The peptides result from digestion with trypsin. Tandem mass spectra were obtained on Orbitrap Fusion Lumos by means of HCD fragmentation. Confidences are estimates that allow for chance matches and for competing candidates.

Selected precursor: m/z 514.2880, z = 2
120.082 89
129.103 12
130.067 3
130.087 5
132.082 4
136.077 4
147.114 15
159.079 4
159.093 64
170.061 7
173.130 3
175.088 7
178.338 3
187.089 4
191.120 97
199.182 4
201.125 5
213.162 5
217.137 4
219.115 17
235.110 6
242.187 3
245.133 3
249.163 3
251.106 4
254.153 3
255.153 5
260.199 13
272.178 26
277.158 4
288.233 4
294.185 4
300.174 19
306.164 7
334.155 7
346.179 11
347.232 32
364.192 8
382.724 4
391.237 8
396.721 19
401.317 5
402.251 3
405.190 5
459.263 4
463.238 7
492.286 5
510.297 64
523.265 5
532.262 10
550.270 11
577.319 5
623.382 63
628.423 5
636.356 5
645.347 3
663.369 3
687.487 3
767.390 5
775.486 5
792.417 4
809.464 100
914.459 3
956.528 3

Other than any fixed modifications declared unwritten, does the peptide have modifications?
The answer is no.

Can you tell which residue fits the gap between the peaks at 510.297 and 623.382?
Subtraction gives 113.085, which matches the residue mass of leucine or isoleucine (L/I) (113.084).

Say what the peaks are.
y1 +K (147.114) | y2 +L (260.199) | y3 +S (347.232) | y4 +Y (510.297) | y5 +I (623.382) | y6 +W (809.464) | y7 +F (956.528) | b2 +AF (219.115) | y1-H2O (129.103) | y1-NH3 (130.087) | y2-H2O (242.187) | y4-H2O (492.286) | y6-NH3 2+ (396.721) | a2 (191.120) | internal SL-CO (173.130) | internal SL (201.125) | internal IY-CO (249.163) | internal YS (251.106) | internal WI-CO (272.178) | internal IY (277.158) | internal WI (300.174) | internal FW-CO (306.164) | internal FW (334.155) | internal IYS-H2O (346.179) | internal IYS (364.192) | internal WIY (463.238) | internal WIYS (550.270) | immonium F (120.082) | immonium Y (136.077) | immonium W (159.093)

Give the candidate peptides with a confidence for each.
AFWIYSLK
Conf.: secure

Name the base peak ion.
m/z 809.464 is identified as y6, representing the last 6 residues (WIYSLK), charge 1+.

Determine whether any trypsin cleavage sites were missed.
None present.

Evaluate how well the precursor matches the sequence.
With a calculated m/z of 514.2842, the error comes to +7.4 ppm.